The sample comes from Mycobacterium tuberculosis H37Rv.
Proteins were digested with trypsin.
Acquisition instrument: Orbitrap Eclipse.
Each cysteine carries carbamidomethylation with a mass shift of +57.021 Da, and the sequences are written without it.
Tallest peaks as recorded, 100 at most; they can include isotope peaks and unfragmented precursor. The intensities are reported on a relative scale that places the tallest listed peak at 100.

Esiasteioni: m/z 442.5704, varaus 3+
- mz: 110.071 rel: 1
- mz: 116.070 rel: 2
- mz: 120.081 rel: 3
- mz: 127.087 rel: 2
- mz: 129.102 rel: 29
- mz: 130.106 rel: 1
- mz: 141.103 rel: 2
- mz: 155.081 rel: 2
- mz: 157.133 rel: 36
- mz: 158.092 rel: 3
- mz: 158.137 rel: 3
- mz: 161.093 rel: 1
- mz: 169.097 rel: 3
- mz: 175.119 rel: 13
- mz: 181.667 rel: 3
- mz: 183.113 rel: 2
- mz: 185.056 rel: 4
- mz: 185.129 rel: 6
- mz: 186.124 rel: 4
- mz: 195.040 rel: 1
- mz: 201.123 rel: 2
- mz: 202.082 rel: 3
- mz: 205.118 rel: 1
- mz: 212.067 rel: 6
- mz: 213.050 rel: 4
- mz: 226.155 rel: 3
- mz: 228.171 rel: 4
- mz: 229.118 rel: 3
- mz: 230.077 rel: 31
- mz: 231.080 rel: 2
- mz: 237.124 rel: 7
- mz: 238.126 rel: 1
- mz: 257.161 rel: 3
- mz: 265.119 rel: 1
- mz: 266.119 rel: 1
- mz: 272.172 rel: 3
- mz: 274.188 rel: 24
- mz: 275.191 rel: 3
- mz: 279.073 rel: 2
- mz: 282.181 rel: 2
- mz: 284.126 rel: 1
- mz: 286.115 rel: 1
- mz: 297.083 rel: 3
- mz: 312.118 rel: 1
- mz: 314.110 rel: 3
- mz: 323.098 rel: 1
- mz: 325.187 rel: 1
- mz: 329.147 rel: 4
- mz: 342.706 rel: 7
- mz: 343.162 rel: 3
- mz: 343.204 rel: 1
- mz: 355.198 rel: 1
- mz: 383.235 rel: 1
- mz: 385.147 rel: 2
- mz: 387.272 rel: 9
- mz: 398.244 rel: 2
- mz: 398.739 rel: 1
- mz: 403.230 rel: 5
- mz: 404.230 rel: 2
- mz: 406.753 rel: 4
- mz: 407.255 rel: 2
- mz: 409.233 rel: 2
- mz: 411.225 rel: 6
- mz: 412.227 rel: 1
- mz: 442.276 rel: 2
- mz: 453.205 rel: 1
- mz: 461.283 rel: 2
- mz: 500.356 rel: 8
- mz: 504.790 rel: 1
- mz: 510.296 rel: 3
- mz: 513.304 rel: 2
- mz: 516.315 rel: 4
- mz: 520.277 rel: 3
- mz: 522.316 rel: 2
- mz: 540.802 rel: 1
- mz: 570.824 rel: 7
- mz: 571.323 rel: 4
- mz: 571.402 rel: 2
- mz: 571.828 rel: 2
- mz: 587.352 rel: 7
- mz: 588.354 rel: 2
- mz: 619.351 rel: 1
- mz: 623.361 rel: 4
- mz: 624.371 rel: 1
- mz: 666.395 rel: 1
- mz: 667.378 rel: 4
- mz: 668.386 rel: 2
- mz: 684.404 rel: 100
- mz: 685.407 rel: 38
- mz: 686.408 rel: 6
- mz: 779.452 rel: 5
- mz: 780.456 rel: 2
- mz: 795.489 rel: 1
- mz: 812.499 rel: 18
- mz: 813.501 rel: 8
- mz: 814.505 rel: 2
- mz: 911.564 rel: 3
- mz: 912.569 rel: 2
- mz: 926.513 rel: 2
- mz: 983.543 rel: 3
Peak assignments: imm(H) 110.071, imm(F) 120.081, y_1-NH3 158.092, a_2 161.093, y_1 175.119, y_3^2 205.118, y_2 272.172, b_4 343.162, y_3 409.233, y_4 522.316, y_10^2 540.802, y_5 623.361, y_7 779.452, y_7 M+1 780.456, y_9 983.543
Top hit: TSGPGFGVTIHPR [strong]
Modified residues: none
Elemental formula: C59H92N18O17
Theoretical neutral mass: 1324.6888 Da
Precursor mass error: +0.4 ppm
Protein: Phage Gp37Gp68 family protein (Rv2734, I6YA42)
Organism: Mycobacterium tuberculosis
Measured neutral mass: 1324.689 Da
Order taken from the database: T1-G3, G5-F6, G7-V8
Apparently also in the isolation window: ALDNVKPALEVR [z=3] - b_2 185.129, y_2 274.188, y_3 403.230, y_4 516.315, y_5 587.352, y_6 684.404, y_7 812.499, y_8 911.564